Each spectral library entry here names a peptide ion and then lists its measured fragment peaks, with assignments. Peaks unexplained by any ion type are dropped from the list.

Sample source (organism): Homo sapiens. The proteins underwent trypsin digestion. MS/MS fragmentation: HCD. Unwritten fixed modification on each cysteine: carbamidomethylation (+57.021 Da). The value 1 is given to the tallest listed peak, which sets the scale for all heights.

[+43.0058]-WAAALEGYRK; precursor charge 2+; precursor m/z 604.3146
129.102 0.13 [y1-18]
136.076 0.14 [immonium Y]
147.113 0.15 [y1]
159.092 0.63 [immonium W]
202.098 0.28 [a1]
214.118 0.08 [internal AAA]
230.092 0.66 [b1]
301.130 1.00 [b2]
372.167 0.53 [b3]
383.216 0.11 [y6^2+]
418.736 0.10 [y7^2+]
443.203 0.14 [b4]
454.254 0.09 [y8^2+]
506.273 0.10 [y4-17]
523.299 0.48 [y4]
652.341 0.59 [y5]
765.426 0.56 [y6]
836.463 0.74 [y7]
907.500 0.83 [y8]
978.537 0.74 [y9]
Posterior probability: 0.99

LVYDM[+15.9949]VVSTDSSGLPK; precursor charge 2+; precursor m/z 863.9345
129.102 0.17 [y1-18]
136.075 0.33 [immonium Y]
147.113 0.09 [y1]
185.164 0.50 [a2]
213.159 0.38 [b2]
244.165 0.75 [y2]
263.070 0.09 [internal DM[+15.9949]]
426.136 0.21 [internal YDM[+15.9949]]
525.202 0.17 [internal VYDM[+15.9949]]
588.337 0.14 [y6]
638.290 0.11 [b5]
737.348 0.12 [b6]
804.406 0.10 [y8]
808.429 0.11 [a7]
831.931 0.14 [parent-64^2+]
836.424 0.12 [b7]
854.928 0.10 [parent-18^2+]
855.416 0.10 [parent-17^2+]
891.443 0.88 [y9]
972.501 0.11 [y10-18]
990.507 1.00 [y10]
1089.580 0.31 [y11]
1351.653 0.14 [y13]
Posterior probability: 0.99

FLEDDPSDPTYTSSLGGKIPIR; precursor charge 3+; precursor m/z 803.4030
120.081 0.36 [immonium F]
136.076 0.06 [immonium Y]
175.119 0.08 [y1]
215.139 0.03 [internal LE-28]
233.165 0.67 [a2]
243.134 0.10 [internal LE]
261.160 0.40 [b2]
300.119 0.08 [internal DPS]
342.095 0.04 [internal EDD-18]
360.102 0.03 [internal EDD]
385.256 0.18 [y3]
390.203 0.08 [b3]
473.189 0.06 [internal LEDD]
498.340 0.04 [y4]
505.230 0.06 [b4]
564.843 0.03 [y11^2+]
620.257 0.10 [b5]
740.479 0.12 [y7]
745.422 0.73 [y14^2+]
846.451 0.10 [y16^2+]
894.977 1.00 [y17^2+]
940.591 0.02 [y9]
952.495 0.17 [y18^2+]
1010.005 0.23 [y19^2+]
1027.628 0.06 [y10]
1065.527 0.09 [y20-18^2+]
1074.527 0.38 [y20^2+]
1128.677 0.09 [y11]
1489.844 0.10 [y14]
Posterior probability: 0.99

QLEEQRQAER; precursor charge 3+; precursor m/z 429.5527
101.071 0.08 [a1]
102.055 0.11 [immonium E]
175.119 0.14 [y1]
214.154 0.05 [a2]
215.139 0.22 [internal LE-28]
224.139 0.04 [b2-18]
225.123 0.07 [b2-17]
243.134 0.08 [internal LE]
304.160 0.05 [y2]
330.184 0.07 [y5^2+]
375.198 0.02 [y3]
394.213 0.32 [y6^2+]
423.550 1.00 [parent-18^3+]
449.732 0.09 [y7-18^2+]
450.221 0.05 [y7-17^2+]
458.733 0.32 [y7^2+]
482.222 0.04 [b4-18]
503.259 0.03 [y4]
514.249 0.19 [y8-18^2+]
523.255 0.61 [y8^2+]
579.798 0.16 [y9^2+]
Posterior probability: 0.99